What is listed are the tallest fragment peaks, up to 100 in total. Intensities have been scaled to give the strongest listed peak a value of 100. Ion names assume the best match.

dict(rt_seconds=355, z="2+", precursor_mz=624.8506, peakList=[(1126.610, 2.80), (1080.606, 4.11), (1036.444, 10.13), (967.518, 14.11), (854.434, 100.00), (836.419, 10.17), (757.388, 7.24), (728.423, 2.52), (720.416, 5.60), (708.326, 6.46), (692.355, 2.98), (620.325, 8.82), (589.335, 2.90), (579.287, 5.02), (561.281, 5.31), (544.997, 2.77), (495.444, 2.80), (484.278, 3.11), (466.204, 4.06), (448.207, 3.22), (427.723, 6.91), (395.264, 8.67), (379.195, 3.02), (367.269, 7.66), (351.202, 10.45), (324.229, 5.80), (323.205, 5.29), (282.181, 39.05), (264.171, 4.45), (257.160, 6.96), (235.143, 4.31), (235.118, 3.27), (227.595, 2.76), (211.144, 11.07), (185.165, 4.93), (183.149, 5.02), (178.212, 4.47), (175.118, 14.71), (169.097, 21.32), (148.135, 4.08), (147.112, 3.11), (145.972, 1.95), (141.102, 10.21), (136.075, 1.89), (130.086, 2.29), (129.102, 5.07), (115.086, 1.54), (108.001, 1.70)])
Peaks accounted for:
y1-H2O 129.102
y1-NH3 130.086
a2 141.102
y1 147.112
b2 169.097
PI-CO internal 183.149
PI internal 211.144
PH internal 235.118
b3-H2O 264.171
b3 282.181
PII internal 324.229
a4 367.269
y7++ 379.195
b4 395.264
y8++ 427.723
PHSGS internal 466.204
PHSGSI internal 579.287
y11++ 589.335
y6 620.325
y7 757.388
y8-H2O 836.419
y8 854.434
y9 967.518
y10 1080.606
Hits:
1. APIIPHSGSIEK, probability 50%
2. APLIPHSGSIEK, probability 50%
Leucine and isoleucine cannot be told apart here.

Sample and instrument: The peptides result from digestion with trypsin. The instrument in this experiment was Orbitrap Fusion Lumos.